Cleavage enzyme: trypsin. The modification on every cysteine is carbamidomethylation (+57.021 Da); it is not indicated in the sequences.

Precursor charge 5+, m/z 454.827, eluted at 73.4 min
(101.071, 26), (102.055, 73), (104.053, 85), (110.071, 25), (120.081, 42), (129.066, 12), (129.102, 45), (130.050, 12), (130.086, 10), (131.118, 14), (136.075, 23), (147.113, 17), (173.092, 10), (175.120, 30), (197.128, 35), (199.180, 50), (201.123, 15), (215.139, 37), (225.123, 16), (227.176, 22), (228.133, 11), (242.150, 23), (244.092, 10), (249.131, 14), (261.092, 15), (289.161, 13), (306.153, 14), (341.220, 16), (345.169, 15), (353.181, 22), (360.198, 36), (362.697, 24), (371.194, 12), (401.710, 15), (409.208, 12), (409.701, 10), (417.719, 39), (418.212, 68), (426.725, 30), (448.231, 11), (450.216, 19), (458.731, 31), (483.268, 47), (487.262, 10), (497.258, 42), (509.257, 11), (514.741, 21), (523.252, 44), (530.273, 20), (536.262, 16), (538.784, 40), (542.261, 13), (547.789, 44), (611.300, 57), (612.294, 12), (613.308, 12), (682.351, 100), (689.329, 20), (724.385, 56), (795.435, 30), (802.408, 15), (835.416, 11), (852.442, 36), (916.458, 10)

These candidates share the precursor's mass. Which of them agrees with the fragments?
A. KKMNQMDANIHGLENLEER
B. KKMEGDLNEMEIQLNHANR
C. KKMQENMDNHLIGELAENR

The answer is B.

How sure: 99%
Peak assignments:
| m/z | ion |
|---|---|
| 175.120 | y1 |
| 289.161 | y2 |
| 360.198 | y3 |
| 497.258 | y4 |
| 249.131 | y4^2 |
| 611.300 | y5 |
| 306.153 | y5^2 |
| 724.385 | y6 |
| 362.697 | y6^2 |
| 852.442 | y7 |
| 426.725 | y7^2 |
| 483.268 | y8^2 |
| 547.789 | y9^2 |
| 613.308 | y10^2 |
| 409.208 | y10^3 |
| 129.102 | b2^2 |
| 130.086 | b3^3 |
| 689.329 | b6 |
| 345.169 | b6^2 |
| 802.408 | b7 |
| 401.710 | b7^2 |
| 916.458 | b8 |
| 458.731 | b8^2 |
| 523.252 | b9^2 |
| 835.416 | y7-17 |
| 418.212 | y7-17^2 |
| 538.784 | y9-18^2 |
| 450.216 | b8-17^2 |
| 514.741 | b9-17^2 |
| 228.133 | internal LN |
| 242.150 | internal IQ |
| 244.092 | internal NE |
| 261.092 | internal ME |
| 353.181 | internal EIQ-18 |
| 371.194 | internal EIQ |
| 101.071 | immonium Q |
| 102.055 | immonium E |
| 104.053 | immonium M |
| 110.071 | immonium H |